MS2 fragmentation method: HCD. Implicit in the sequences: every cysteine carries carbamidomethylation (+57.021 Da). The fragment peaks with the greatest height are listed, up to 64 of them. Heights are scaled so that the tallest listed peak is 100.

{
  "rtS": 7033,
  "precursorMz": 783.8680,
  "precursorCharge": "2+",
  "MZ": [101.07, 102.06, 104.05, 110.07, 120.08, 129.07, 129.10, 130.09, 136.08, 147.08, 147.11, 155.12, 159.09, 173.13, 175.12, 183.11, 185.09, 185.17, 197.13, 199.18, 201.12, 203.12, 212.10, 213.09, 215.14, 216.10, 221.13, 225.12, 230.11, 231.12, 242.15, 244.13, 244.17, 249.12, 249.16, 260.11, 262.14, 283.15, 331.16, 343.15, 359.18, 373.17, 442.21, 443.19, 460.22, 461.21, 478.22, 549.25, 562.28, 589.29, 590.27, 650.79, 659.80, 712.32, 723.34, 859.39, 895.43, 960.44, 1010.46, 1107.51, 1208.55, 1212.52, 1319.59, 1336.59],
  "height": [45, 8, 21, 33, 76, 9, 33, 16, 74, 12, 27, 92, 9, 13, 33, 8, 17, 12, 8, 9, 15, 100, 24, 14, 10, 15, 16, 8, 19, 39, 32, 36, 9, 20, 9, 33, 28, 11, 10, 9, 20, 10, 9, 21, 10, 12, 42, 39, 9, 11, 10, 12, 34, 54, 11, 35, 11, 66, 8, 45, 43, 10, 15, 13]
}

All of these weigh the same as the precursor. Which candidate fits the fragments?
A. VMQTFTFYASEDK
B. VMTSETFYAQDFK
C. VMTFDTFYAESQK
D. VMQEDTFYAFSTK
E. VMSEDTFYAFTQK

Result: A, VMQTFTFYASEDK.

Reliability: very high, 99%
Peak assignments: Q immonium (101.07); E immonium (102.06); M immonium (104.05); F immonium (120.08); y1-H2O (129.10); y1-NH3 (130.09); Y immonium (136.08); y1 (147.11); a2 (203.12); int QT-H2O (212.10); int TF-CO (221.13); int QT (230.11); b2 (231.12); y2-H2O (244.13); int TF (249.12); int MQ (260.11); y2 (262.14); b3 (359.18); y3-H2O (373.17); b4-H2O (442.21); b4-NH3 (443.19); b4 (460.22); y4 (478.22); y5 (549.25); b5-NH3 (590.27); y11-H2O^2+ (659.80); y6 (712.32); y7 (859.39); y8 (960.44); y9 (1107.51); y10 (1208.55); y11-NH3 (1319.59)